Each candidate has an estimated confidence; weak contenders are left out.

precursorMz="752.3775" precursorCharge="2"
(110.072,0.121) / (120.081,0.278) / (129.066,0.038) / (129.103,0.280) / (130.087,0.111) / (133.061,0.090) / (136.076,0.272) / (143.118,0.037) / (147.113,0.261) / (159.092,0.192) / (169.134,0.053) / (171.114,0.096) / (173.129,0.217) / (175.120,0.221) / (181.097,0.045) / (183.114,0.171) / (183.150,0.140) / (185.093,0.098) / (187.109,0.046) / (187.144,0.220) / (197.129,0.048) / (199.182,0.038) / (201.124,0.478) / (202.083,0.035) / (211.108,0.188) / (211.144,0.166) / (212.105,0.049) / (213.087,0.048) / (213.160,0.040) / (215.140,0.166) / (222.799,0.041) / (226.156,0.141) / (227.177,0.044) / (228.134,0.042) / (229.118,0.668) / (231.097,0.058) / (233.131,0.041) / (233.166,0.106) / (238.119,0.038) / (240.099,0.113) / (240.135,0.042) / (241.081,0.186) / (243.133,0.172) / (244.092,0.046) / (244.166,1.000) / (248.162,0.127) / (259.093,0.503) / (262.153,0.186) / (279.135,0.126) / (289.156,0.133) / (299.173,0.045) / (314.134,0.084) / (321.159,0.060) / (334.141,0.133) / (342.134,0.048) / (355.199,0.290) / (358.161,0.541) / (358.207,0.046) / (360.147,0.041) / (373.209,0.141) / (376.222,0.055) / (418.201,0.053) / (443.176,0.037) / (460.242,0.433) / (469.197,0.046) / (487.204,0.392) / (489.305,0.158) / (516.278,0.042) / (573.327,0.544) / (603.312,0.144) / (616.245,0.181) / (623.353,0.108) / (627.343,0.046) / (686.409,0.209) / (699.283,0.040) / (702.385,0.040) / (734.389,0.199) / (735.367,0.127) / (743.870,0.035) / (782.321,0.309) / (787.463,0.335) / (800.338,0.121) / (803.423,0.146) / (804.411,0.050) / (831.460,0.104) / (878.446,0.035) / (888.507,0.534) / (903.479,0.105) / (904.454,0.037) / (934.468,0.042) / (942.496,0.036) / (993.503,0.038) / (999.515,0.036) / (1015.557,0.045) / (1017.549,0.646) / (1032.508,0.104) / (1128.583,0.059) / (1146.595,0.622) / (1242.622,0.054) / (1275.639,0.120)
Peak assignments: 147.11 y1 +K, 244.17 y2 +P, 373.21 y3 +E, 460.24 y4 +S, 573.33 y5 +L, 686.41 y6 +I, 787.46 y7 +T, 888.51 y8 +T, 1017.55 y9 +E, 1146.60 y10 +E, 1275.64 y11 +E, 229.12 b2 +[Formyl]-SL, 358.16 b3 +E, 487.20 b4 +E, 616.25 b5 +E, 129.10 y1-18, 130.09 y1-17, 226.16 y2-18, 355.20 y3-18, 1128.58 y10-18, 211.11 b2-18, 469.20 b4-18, 699.28 b6-18, 800.34 b7-18, 201.12 a2, 743.87 p-17^2, 187.14 internal TI-28, 197.13 internal TI-18, 199.18 internal IL-28, 213.09 internal ET-18, 215.14 internal TI, 227.18 internal IL, 231.10 internal ET, 241.08 internal EE-18, 243.13 internal LE, 259.09 internal EE, 314.13 internal SEP
Putative peptide: [Formyl]-SLEEETTILSEPK
ID confidence: fairly confident
Mods: formylation on the N-terminus
Molecular formula: C64H106N14O27
Calculated monoisotopic mass: 1502.7352 Da
Explained intensity: 63%
From protein: GB1/RHD3-type G domain-containing protein (SEY1, A0A8S8ZF01)
Order not fixed by the main ion series: S1-L2

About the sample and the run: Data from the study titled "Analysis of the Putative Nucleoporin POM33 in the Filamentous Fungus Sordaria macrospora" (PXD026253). Origin (species): Sordaria macrospora. The sample: material: mycelium; medium: biomalt maize medium (BMM), liquid; time: 3 days growth; extract: anti-TagRFP-T pulldown, in-gel tryptic digest. The digesting enzyme was trypsin. Spectra were acquired on Q Exactive HF. The software merged each recognised isotope cluster into one peak at charge 1.